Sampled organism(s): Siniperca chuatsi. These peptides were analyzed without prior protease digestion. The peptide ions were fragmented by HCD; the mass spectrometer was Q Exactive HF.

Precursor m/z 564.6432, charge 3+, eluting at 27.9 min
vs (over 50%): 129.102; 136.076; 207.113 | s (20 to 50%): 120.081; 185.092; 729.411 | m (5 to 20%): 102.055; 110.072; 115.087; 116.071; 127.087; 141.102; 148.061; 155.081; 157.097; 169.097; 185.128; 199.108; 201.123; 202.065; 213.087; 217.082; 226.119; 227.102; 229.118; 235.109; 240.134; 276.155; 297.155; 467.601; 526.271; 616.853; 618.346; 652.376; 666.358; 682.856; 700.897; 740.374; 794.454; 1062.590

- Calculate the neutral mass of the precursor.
  Mass (neutral) 1690.908 Da, computed as (m/z − 1.00728) × 3.

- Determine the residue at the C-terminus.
  Glutamate, written E.

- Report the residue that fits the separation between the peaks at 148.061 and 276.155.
  Observed difference: 128.094. Matching residue: lysine (K). Residue mass: 128.095.

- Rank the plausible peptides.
  1. AYGPAAVYLRKPEKE 0.99

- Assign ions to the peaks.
  148.061 is y_1; 276.155 is y_2; 616.853 is y_10++; 652.376 is y_11++; 700.897 is y_12++; 467.601 is y_12+++; 729.411 is y_13++; 235.109 is b_2; 1062.590 is b_10; 207.113 is a_2; 226.119 is GPA internal; 240.134 is PAA internal; 297.155 is GPAA internal; 102.055 is imm(E); 136.076 is imm(Y)